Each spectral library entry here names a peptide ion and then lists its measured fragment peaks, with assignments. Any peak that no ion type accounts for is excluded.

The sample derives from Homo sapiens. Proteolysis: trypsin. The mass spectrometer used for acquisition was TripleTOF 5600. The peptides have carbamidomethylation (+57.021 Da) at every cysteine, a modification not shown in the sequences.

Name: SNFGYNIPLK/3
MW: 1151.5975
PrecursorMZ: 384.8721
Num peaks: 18
86.098 23 imm. L/I
120.079 5 imm. F
136.077 11 imm. Y
147.114 7 y1
202.083 11 b2
205.098 4 int(FG)
211.143 7 int(IP)
357.251 100 y3
388.167 4 b4-H2O
406.172 7 b4
470.325 6 y4
567.346 6 y5-NH3
569.246 5 b5
584.375 9 y5
665.262 4 b6-H2O
683.278 22 b6
730.416 6 y6-NH3
787.441 6 y7-NH3
Conf.: 99%

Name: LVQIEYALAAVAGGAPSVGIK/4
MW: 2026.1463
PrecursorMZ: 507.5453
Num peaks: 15
86.095 30 imm. L/I
136.078 16 imm. Y
300.692 57 y6 2+
317.220 31 y3
477.236 26 int(IEYA)
503.314 24 y5
583.346 24 b5
600.366 100 y6
728.442 24 y8
746.415 17 b6
785.458 48 y9
817.440 22 b7
856.481 63 y10
1001.569 27 b9
1072.612 40 b10
Conf.: 99%

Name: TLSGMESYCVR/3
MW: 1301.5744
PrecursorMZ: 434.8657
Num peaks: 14
86.098 26 imm. L/I
104.053 31 imm. M
136.076 60 imm. Y
175.121 33 y1
187.146 50 a2
215.142 24 b2
274.189 33 y2
341.186 24 b4-H2O
359.193 23 b4
417.196 22 y3-NH3
472.227 27 b5-H2O
597.287 89 y4
684.300 100 y5
795.338 22 y6-H2O
Conf.: 99%